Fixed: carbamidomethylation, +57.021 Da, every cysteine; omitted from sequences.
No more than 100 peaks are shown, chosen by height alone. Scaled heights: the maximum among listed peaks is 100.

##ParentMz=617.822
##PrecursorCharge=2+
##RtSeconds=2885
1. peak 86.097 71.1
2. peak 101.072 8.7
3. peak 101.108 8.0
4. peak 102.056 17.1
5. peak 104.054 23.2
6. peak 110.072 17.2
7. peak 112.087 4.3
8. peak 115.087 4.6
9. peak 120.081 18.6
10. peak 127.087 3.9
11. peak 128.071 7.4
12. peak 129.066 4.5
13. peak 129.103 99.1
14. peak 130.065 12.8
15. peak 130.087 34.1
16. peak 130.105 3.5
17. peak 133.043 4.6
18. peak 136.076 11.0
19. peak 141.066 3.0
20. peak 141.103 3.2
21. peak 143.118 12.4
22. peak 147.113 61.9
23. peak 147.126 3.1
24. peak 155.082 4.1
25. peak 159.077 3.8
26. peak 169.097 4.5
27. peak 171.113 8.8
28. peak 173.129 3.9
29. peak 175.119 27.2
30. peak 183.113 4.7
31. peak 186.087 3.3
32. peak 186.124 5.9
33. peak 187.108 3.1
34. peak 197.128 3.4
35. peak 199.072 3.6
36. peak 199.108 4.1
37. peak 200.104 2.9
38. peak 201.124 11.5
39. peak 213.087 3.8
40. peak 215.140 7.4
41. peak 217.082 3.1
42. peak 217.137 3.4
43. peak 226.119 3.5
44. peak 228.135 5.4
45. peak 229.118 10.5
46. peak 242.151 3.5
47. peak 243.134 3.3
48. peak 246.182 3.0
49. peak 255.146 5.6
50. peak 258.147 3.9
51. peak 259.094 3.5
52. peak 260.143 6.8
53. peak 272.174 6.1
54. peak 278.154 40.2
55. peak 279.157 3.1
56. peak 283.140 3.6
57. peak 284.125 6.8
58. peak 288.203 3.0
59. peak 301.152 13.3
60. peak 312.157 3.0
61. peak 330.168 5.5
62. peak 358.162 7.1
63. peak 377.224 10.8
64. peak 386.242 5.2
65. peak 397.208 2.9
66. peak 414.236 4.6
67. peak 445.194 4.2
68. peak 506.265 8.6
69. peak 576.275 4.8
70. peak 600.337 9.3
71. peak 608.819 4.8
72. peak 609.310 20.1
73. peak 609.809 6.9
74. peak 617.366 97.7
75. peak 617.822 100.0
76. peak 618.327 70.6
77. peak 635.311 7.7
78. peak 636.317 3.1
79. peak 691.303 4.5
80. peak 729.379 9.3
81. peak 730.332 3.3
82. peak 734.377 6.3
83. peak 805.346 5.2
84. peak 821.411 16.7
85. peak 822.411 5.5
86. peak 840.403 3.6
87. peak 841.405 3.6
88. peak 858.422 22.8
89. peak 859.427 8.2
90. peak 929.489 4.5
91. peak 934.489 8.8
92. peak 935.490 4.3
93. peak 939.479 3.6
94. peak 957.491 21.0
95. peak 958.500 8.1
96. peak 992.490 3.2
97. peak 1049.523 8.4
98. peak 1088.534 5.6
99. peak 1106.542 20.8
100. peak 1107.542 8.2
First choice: KGDLSVEEVMK (firm, 99%)
Modified residues: none
Formula: C52H91N13O19S
Theoretical neutral mass: 1233.6275 Da
Intensity explained: 70%
Bond coverage: 10 of 10
Precursor neutral mass: 1233.629 Da
Order not shown by the fragments: none
Peak identities:
y_1	147.113
y_2	278.154
y_3	377.224
y_4	506.265
y_5	635.311
y_6	734.377
y_7	821.411
y_8	934.489
y_9	1049.523
y_10	1106.542
b_2	186.124
b_3	301.152
b_4	414.236
b_6	600.337
b_7	729.379
b_8	858.422
b_9	957.491
b_10	1088.534
y_1-H2O	129.103
y_1-NH3	130.087
y_2-H2O	260.143
b_2-NH3	169.097
b_3-H2O	283.140
b_3-NH3	284.125
b_4-NH3	397.208
b_9-H2O	939.479
a_1	101.108
a_4	386.242
prec-H2O 2+	608.819
prec-NH3 2+	609.310
prec 2+	617.822
internal LS-CO	173.129
internal LS-H2O	183.113
internal SV	187.108
internal LS	201.124
internal DL	229.118
internal EE	259.094
internal VEE	358.162
internal SVEE	445.194
imm. L/I	86.097
imm. E	102.056
imm. M	104.054
y_1-H2O M+1	130.105
y_2 M+1	279.157
prec-NH3 2+ M+1	609.809
prec 2+ M+1	618.327
y_5 M+1	636.317
y_7 M+1	822.411
b_8 M+1	859.427
y_8 M+1	935.490
b_9 M+1	958.500
y_10 M+1	1107.542

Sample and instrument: Source species: Homo sapiens. Sample conditions: time: 7 h; method: label-free. The protein sample was treated with trypsin for digestion. Precursors were fragmented using HCD.